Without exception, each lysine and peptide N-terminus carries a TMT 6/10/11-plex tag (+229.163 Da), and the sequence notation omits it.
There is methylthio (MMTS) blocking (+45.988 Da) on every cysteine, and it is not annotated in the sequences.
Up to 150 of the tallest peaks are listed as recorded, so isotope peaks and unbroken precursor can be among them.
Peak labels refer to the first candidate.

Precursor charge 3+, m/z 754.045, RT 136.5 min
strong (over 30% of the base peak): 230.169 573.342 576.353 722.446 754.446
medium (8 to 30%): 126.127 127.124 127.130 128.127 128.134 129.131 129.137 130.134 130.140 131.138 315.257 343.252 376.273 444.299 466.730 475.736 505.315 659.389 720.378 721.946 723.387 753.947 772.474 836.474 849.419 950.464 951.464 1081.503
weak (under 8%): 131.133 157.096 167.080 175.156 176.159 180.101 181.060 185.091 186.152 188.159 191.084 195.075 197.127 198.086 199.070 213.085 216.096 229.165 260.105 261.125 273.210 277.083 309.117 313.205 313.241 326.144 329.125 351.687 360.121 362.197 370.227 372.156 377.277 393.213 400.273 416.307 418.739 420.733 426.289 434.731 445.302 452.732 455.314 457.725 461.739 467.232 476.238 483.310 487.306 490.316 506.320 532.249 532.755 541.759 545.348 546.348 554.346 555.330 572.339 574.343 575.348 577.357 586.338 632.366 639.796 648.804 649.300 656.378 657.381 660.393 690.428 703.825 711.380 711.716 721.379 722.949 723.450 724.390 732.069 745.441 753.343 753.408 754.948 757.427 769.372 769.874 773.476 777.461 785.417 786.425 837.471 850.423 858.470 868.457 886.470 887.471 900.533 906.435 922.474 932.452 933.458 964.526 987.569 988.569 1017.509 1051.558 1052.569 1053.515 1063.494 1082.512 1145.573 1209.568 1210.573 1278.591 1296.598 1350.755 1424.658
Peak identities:
230.169	cleaved tag
576.353	y3+
573.342	b3+
131.138	reporter
130.140	reporter
127.130	reporter
128.127	reporter
129.131	reporter
376.273	y1+
127.124	reporter
505.315	y2+
130.134	reporter
126.127	reporter
659.389	y4-CH4SO+
128.134	reporter
723.387	y4+
950.464	b6+
129.137	reporter
1081.503	b7+
849.419	b5+
343.252	b1+
772.474	y5-CH4SO+
836.474	y5+
444.299	b2+
720.378	b4+
315.257	a1+
951.464	b6+ isotope
656.378	b4-CH4SO+
932.452	b6-H2O+
785.417	b5-CH4SO+
545.348	a3+
216.096	int. QS
1209.568	b8+
987.569	y7-CH4SO+
577.357	y3+ isotope
260.105	int. MQ
574.343	b3+ isotope
660.393	y4-CH4SO+ isotope
886.470	b6-CH4SO+
1051.558	y7+
837.471	y5+ isotope
724.390	y4+ isotope
198.086	int. QS-H2O
773.476	y5-CH4SO+ isotope
1082.512	b7+ isotope
418.739	y5++
1063.494	b7-H2O+
1017.509	b7-CH4SO+
426.289	b2-H2O+
362.197	y4++
555.330	b3-H2O+
786.425	b5-CH4SO+ isotope
277.083	int. EM[+15.9949]
575.348	b3+ 2nd isotope
1424.658	b10+
506.320	y2+ isotope
988.569	y7-CH4SO+ isotope
377.277	y1+ isotope
1210.573	b8+ isotope
721.379	b4+ isotope
900.533	y6-CH4SO+
657.381	b4-CH4SO+ isotope
445.302	b2+ isotope
261.125	int. LM[+15.9949]
1278.591	b9-H2O+
964.526	y6+
1052.569	y7+ isotope
922.474	a6+
487.306	y2-H2O+
1053.515	a7+
416.307	a2+
1296.598	b9+
131.133	reporter
546.348	a3+ isotope
850.423	b5+ isotope
933.458	b6-H2O+ isotope
887.471	b6-CH4SO+ isotope
Shortlist:
#1 LTEM[+15.9949]ETMQSQLM[+15.9949]AEK (confidence 99%)
Elemental formula: C88[13C]8H164N20[15N]2O33S3
Intensity explained: 64%
Bond coverage: 14 of 14
Observed mass: 2259.113 Da
Stretches of unproven order: none

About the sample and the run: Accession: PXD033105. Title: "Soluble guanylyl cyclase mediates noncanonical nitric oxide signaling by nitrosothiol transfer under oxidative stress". Species in the dataset: Mus musculus and Rattus norvegicus. The sample was digested using trypsin. Instrument used: Q Exactive HF.